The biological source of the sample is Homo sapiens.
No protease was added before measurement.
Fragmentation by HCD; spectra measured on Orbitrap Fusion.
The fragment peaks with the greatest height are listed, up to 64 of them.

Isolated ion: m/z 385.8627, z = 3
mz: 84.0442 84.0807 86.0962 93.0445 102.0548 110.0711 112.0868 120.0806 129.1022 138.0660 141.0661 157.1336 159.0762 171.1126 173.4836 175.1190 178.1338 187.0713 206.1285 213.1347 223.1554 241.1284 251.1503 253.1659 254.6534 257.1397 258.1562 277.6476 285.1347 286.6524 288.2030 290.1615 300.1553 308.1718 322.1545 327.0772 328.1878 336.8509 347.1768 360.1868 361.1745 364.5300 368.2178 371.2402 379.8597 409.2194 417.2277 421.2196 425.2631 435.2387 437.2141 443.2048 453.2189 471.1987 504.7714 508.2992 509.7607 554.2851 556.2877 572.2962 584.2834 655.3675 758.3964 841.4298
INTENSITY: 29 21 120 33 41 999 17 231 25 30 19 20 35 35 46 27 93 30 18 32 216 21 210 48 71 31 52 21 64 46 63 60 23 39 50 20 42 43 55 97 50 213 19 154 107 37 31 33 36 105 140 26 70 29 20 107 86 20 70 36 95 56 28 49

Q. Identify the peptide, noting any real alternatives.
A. HLGEFHIRM[Oxidation] (almost certain, 99%)

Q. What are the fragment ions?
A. 84.0442 = immonium E-H2O, 86.0962 = immonium L/I, 102.0548 = immonium E, 110.0711 = immonium H, 112.0868 = immonium R-NH3, 120.0806 = immonium F, 159.0762 = internal GE-CO, 171.1126 = internal LG, 187.0713 = internal GE, 223.1554 = a2, 251.1503 = b2, 254.6534 = y4-CH4SO++, 257.1397 = internal FH-CO, 258.1562 = y2-CH4SO, 285.1347 = internal FH, 286.6524 = y4++, 290.1615 = b3-H2O, 300.1553 = internal LGE, 308.1718 = b3, 322.1545 = y2, 328.1878 = y5-CH4SO++, 360.1868 = y5++, 361.1745 = b6++, 364.5300 = parent-CH4SO+++, 371.2402 = y3-CH4SO, 379.8597 = parent-H2O+++, 409.2194 = a4, 417.2277 = y3-H2O, 421.2196 = y7-CH4SO++, 435.2387 = y3, 437.2141 = b4, 453.2189 = y7++, 471.1987 = internal GEFH, 508.2992 = y4-CH4SO, 509.7607 = y8++, 554.2851 = y4-H2O, 556.2877 = a5, 572.2962 = y4, 584.2834 = b5, 655.3675 = y5-CH4SO, 841.4298 = y7-CH4SO

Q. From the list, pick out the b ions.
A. b2, b3, b4, b5 and b6.

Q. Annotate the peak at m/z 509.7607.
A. Identity of m/z 509.7607: y8++ - the last 8 residues (LGEFHIRM), charge 2+.